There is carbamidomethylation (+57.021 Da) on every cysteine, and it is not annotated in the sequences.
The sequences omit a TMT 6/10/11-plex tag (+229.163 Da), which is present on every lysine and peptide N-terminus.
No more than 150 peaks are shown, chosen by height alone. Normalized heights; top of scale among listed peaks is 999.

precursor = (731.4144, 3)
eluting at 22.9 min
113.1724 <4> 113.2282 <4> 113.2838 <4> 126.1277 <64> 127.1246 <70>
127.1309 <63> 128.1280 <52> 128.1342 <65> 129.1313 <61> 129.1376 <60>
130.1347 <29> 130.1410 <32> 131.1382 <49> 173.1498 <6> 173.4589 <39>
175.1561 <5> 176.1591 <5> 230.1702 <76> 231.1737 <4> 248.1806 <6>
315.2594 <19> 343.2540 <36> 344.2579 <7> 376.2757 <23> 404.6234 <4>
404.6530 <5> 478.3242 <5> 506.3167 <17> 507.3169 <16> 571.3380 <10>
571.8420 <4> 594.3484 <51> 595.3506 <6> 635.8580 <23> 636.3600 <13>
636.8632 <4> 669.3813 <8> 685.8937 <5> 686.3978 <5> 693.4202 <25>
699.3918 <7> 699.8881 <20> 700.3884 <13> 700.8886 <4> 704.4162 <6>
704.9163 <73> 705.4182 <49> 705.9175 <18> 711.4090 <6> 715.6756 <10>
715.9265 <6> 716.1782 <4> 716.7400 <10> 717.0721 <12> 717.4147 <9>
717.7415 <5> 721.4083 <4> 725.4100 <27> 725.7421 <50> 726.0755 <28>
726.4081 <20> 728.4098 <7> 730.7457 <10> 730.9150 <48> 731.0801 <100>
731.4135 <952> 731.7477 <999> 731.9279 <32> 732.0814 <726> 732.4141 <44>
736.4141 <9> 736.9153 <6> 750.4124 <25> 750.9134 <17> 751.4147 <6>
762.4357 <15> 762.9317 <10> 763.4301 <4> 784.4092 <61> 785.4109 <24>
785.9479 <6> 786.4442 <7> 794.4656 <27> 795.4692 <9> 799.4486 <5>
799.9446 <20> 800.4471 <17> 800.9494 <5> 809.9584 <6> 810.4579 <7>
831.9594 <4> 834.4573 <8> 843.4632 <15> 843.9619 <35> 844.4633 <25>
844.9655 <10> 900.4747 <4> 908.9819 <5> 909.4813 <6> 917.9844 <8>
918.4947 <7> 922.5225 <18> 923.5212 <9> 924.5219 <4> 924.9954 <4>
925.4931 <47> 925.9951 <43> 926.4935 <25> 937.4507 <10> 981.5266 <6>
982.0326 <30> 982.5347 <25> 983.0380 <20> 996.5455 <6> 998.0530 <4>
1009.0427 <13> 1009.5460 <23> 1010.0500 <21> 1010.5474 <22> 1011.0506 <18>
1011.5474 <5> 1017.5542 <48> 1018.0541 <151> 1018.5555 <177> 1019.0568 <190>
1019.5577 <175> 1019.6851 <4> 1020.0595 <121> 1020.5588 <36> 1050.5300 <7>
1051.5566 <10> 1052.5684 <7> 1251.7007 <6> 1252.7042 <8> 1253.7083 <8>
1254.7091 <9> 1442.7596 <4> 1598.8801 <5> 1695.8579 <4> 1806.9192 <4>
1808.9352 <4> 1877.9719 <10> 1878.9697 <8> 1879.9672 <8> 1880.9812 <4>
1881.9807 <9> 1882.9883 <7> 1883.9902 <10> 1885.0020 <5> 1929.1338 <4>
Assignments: [(376.2757, "y1"), (594.3484, "y3"), (693.4202, "y4"), (794.4656, "y5"), (922.5225, "y6"), (1051.5566, "y7"), (704.9163, "y8++"), (762.4357, "y9++"), (843.9619, "y10++"), (925.4931, "y11++"), (343.2540, "b1"), (506.3167, "b2"), (669.3813, "b3"), (784.4092, "b4"), (571.3380, "b5++"), (635.8580, "b6++"), (699.8881, "b7++"), (750.4124, "b8++"), (1598.8801, "b9"), (799.9446, "b9++"), (843.4632, "b10++"), (908.9819, "b11++"), (1252.7042, "b6-H2O"), (834.4573, "b10-H2O++"), (900.4747, "b11-NH3++"), (315.2594, "a1"), (478.3242, "a2"), (725.4100, "prec-H2O+++"), (725.7421, "prec-NH3+++"), (731.4135, "prec+++"), (636.3600, "int YDK"), (230.1702, "intact tag"), (126.1277, "tag reporter"), (127.1246, "tag reporter"), (127.1309, "tag reporter"), (128.1280, "tag reporter"), (128.1342, "tag reporter"), (129.1313, "tag reporter"), (129.1376, "tag reporter"), (130.1347, "tag reporter"), (130.1410, "tag reporter"), (131.1382, "tag reporter"), (231.1737, "intact tag isotope"), (344.2579, "b1 isotope"), (571.8420, "b5++ isotope"), (595.3506, "y3 isotope"), (700.3884, "b7++ isotope"), (700.8886, "b7++ 2nd isotope"), (705.4182, "y8++ isotope"), (705.9175, "y8++ 2nd isotope"), (726.0755, "prec-NH3+++ isotope"), (726.4081, "prec-NH3+++ 2nd isotope"), (731.7477, "prec+++ isotope"), (732.0814, "prec+++ 2nd isotope"), (732.4141, "prec+++ 3rd isotope"), (750.9134, "b8++ isotope"), (751.4147, "b8++ 2nd isotope"), (762.9317, "y9++ isotope"), (763.4301, "y9++ 2nd isotope"), (785.4109, "b4 isotope"), (795.4692, "y5 isotope"), (800.4471, "b9++ isotope"), (800.9494, "b9++ 2nd isotope"), (844.4633, "y10++ isotope"), (844.9655, "y10++ 2nd isotope"), (909.4813, "b11++ isotope"), (923.5212, "y6 isotope"), (924.5219, "y6 2nd isotope"), (925.9951, "y11++ isotope"), (926.4935, "y11++ 2nd isotope"), (1052.5684, "y7 isotope"), (1253.7083, "b6-H2O isotope"), (1254.7091, "b6-H2O 2nd isotope")]
First choice: LYYDKEQTVSMK
Probability correct: 99%
Modified residues: only the fixed ones
Elemental formula: C91[13C]12H165N18[15N]3O28S
Monoisotopic mass: 2191.2167 Da
Bonds covered: 11 of 11
From protein: Carbonic anhydrase 4 (CA4, P22748)
Precursor neutral mass: 2191.221 Da
Order taken from the database: none

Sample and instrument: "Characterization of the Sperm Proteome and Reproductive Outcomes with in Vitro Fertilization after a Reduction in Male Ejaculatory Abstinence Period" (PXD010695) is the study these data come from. The specimen is from Homo sapiens. Digest: trypsin. Measured on Orbitrap Fusion (HCD).